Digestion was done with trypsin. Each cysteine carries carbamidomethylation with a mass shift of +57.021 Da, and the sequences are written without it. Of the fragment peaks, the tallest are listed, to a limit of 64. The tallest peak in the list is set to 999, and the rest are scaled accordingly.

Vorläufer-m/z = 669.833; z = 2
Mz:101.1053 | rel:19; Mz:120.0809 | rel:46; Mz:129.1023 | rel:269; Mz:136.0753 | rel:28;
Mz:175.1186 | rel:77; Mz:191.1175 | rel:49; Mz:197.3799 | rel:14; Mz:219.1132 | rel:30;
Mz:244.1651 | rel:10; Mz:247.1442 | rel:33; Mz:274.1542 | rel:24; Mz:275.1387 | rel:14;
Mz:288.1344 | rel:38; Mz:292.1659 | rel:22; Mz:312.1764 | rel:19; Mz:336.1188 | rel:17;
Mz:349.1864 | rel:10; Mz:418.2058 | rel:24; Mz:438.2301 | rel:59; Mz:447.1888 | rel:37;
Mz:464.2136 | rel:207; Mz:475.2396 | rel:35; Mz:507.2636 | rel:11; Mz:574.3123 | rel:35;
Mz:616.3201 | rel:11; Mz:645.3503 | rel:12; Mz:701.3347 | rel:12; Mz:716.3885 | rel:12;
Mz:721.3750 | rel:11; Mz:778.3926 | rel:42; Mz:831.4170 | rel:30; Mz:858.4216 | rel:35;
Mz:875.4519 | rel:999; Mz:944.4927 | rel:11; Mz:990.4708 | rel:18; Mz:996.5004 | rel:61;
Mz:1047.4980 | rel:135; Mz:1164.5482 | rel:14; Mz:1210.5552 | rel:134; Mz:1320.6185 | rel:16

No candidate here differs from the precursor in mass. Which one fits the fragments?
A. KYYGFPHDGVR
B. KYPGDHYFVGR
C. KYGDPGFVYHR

C, which is KYGDPGFVYHR.

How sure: 0.99
Ions assigned: 101.1053 is a1, 120.0809 is immonium F, 136.0753 is immonium Y, 175.1186 is y1, 247.1442 is internal FV, 274.1542 is b2-H2O, 275.1387 is b2-NH3, 292.1659 is b2, 312.1764 is y2, 336.1188 is internal YGD, 349.1864 is b3, 438.2301 is y7²⁺, 447.1888 is b4-NH3, 464.2136 is b4, 475.2396 is y3, 574.3123 is y4, 701.3347 is internal PGFVYH, 721.3750 is y5, 778.3926 is y6, 858.4216 is y7-NH3, 875.4519 is y7, 990.4708 is y8, 1047.4980 is y9, 1164.5482 is b10, 1210.5552 is y10